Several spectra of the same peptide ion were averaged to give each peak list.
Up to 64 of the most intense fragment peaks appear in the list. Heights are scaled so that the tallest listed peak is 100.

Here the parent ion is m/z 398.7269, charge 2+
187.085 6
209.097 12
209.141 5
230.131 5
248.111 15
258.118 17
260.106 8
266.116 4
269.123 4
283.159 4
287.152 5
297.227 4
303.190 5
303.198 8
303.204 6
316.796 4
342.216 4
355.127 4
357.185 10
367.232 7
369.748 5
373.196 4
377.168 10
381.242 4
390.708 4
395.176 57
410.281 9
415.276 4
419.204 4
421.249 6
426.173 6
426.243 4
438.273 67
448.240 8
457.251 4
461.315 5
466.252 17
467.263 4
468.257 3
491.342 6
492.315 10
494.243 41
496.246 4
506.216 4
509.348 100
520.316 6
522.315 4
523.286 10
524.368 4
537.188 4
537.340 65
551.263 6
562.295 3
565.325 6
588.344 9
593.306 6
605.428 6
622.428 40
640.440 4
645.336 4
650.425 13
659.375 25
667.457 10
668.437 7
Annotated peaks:
209.097: b2
303.204: y3
357.185: internal AWV
377.168: b3-H2O
395.176: b3
466.252: a4
467.263: a4 isotope
494.243: b4
588.344: y5
593.306: b5
659.375: y6
ID: HAWVVGK
Estimated confidence: near certain, 98%
Modifications: none | Elemental formula: C38H57N11O8 | Intensity explained: 26% | Stretches of unproven order: G6-K7

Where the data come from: Material from Zea mays was analysed. Spectra were acquired by CID fragmentation.